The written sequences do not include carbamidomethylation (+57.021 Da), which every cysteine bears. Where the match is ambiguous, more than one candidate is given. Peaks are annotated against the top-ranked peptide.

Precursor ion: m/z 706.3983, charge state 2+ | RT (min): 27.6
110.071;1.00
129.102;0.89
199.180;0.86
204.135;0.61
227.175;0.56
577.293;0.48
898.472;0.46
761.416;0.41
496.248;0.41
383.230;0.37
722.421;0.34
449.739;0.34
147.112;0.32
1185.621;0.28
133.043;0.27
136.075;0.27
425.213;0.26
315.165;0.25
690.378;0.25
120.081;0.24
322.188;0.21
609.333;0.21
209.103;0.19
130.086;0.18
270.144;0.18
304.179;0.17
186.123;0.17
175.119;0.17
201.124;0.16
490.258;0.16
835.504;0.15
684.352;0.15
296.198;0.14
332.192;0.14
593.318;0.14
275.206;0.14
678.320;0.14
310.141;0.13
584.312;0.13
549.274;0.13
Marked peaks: y1+ +K 147.112, y2+ +G 204.135, y3+ +Q 332.192, y5+ +SA 490.258, y6+ +S 577.293, y7+ +I 690.378, y8+ +A 761.416, y9+ +H 898.472, y9++ 449.739, y12+ +SSI 1185.621, y12++ 593.318, b2+ +II 227.175, b7+ 722.421, b8+ +I 835.504, y1-H2O+ 129.102, y1-NH3+ 130.086, y2-H2O+ 186.123, y3-NH3+ 315.165, y12-H2O++ 584.312, b3-H2O+ 296.198, b4-H2O+ 383.230, a2+ 199.180, int IS 201.124, int HA 209.103, int IHA 322.188, int SSIH 425.213, H immonium 110.071
Top hit: IISSIHAISSAQGK (confident)
Molecular formula: C61H106N18O20
Explained intensity: 78%
Bonds covered: 9 of 13
Measured neutral mass: 1410.782 Da
Order taken from the database: S3-I5, S10-A11

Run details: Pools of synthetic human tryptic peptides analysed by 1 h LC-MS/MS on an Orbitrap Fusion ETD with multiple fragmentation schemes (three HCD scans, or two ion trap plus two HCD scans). Experimental condition: run type: standard. For these spectra the fragmentation method was HCD. Sample: chemically synthesised peptides.